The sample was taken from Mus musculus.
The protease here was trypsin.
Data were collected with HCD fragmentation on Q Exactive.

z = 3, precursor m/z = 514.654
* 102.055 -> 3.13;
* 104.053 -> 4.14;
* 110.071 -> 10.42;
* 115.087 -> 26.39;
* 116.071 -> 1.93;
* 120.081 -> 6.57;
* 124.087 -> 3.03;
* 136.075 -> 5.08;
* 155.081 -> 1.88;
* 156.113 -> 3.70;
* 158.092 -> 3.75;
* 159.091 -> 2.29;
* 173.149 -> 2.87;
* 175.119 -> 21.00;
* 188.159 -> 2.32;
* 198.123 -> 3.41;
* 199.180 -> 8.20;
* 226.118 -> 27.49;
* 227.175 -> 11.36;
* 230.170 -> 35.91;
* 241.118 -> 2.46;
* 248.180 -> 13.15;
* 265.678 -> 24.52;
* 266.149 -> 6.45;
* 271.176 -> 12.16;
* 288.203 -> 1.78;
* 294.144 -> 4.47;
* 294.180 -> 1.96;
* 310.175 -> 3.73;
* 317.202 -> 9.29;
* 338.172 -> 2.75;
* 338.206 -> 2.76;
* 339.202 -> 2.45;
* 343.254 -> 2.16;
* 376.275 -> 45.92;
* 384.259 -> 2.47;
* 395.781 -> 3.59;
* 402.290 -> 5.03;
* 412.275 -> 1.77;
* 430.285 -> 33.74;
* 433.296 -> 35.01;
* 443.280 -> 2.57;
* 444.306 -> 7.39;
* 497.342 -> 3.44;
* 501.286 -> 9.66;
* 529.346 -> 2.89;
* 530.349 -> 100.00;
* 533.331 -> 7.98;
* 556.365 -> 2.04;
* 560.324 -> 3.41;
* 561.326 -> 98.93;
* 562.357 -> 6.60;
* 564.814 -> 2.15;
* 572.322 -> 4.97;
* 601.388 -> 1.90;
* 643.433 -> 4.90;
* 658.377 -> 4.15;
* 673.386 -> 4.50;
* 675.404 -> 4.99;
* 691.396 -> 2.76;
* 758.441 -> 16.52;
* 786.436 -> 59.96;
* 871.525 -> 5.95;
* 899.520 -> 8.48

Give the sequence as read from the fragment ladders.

The precursor's neutral mass is 1540.940 Da, given m/z 514.654 and charge 3+.

The y ions, taken from the C-terminus, build up from water plus a proton (19.018):
y1 376.275: +357.257 = K(+229.16)
y2 433.296: +57.021 = G
y3 530.349: +97.053 = P
y4 643.433: +113.084 = L/I
Going from the last y ion to the whole peptide (MH+): 898.51 = a gap, not read here

From the N-terminus, the b series, with one proton (1.007) as its origin:
b1 317.202: +316.195 = S with the terminal +229.16
b2 430.285: +113.083 = L/I
b3 561.326: +131.041 = M
b4 658.377: +97.051 = P
b5 786.436: +128.059 = Q
b6 899.520: +113.084 = L/I

The match is the peptide (+229.16)-SLMPQIIPGK(+229.16). Its calculated mass is 1540.942 Da. The mass differences alone cannot distinguish L from I.

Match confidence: 99%
Fragment matches:
104.053  imm M
155.081  internal-PG
198.123  internal-PQ-CO
199.180  internal-II-CO
226.118  internal-PQ
227.175  internal-II
230.170  cleaved tag
265.678  y3²⁺
317.202  b1
339.202  internal-PQI
376.275  y1
402.290  a2
412.275  b2-H2O
430.285  b2
433.296  y2
530.349  y3
533.331  a3
561.326  b3
643.433  y4
658.377  b4
758.441  a5
786.436  b5
871.525  a6
899.520  b6